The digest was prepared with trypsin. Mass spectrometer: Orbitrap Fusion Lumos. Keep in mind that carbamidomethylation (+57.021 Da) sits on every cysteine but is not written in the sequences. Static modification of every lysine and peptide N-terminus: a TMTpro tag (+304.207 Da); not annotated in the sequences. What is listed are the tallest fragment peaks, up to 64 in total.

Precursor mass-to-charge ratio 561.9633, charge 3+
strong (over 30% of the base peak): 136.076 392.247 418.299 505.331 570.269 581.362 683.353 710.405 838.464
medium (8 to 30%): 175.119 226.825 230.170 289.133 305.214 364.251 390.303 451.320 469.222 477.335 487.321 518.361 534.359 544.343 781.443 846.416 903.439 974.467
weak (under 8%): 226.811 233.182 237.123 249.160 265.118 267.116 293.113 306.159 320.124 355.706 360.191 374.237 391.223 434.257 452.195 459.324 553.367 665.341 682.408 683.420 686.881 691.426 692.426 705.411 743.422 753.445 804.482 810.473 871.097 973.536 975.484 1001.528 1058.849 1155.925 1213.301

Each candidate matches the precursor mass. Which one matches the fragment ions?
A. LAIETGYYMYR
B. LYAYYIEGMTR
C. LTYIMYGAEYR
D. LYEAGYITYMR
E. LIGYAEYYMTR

(D)
How many b and y ions match? 3 for A, 3 for B, 3 for C, 14 for D and 3 for E.

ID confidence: near certain, 99%
Interpreted peaks:
y1+: 175.119
y2+: 306.159
y3+: 469.222
y4+: 570.269
y5+: 683.353
y6+: 846.416
y7+: 903.439
y8+: 974.467
b1+: 418.299
b2+: 581.362
b3+: 710.405
b4+: 781.443
b5+: 838.464
b6+: 1001.528
y2-NH3+: 289.133
y3-NH3+: 452.195
y5-H2O+: 665.341
a1+: 390.303
a2+: 553.367
a3+: 682.408
a4+: 753.445
a5+: 810.473
a6+: 973.536
internal TY-CO: 237.123
internal TY: 265.118
internal YE: 293.113
immonium Y: 136.076
intact tag: 305.214